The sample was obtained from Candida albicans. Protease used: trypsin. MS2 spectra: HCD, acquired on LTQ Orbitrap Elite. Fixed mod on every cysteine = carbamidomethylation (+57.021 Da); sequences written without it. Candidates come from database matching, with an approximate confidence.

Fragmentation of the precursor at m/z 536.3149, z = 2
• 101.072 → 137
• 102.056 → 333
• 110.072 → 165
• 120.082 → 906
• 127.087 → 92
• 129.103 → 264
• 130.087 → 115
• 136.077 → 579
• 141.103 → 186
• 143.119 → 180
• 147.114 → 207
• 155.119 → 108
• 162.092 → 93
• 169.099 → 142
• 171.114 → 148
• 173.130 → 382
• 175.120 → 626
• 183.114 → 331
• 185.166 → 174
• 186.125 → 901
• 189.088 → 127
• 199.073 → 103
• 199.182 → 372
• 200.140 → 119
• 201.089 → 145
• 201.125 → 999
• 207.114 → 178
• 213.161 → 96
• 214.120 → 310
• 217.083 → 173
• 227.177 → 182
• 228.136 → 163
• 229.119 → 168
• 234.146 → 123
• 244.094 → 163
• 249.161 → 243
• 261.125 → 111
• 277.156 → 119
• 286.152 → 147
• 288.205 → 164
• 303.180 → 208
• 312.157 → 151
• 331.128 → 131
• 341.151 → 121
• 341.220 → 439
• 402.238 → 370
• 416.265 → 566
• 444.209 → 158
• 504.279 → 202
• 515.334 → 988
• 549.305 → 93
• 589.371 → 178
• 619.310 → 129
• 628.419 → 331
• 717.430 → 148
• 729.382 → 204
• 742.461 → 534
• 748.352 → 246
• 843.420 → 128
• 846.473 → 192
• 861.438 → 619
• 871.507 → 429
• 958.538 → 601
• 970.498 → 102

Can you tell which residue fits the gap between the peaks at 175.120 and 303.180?
It works out to 128.060, which fits glutamine (Q) (residue mass 128.059).

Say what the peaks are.
y1 (175.12) | y2 (303.18) | y3 (416.27) | y4 (515.33) | y5 (628.42) | y6 (742.46) | y7 (871.51) | y8 (958.54) | b2 (201.13) | b4 (444.21) | y2-NH3 (286.15) | b2-H2O (183.11) | b3-H2O (312.16) | a2 (173.13) | int. SEN (331.13) | int. VIQ (341.22) | imm(Q) (101.07) | imm(E) (102.06)

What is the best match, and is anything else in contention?
1. LSENIVIQR 99%

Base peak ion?
Peak m/z 201.125 -> b2: the first 2 residues (LS), charge 1+.

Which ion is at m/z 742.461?
m/z 742.461 is due to y6, that is, the last 6 residues (NIVIQR), charge 1+.

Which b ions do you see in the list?
b2 and b4.

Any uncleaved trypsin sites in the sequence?
Zero missed sites.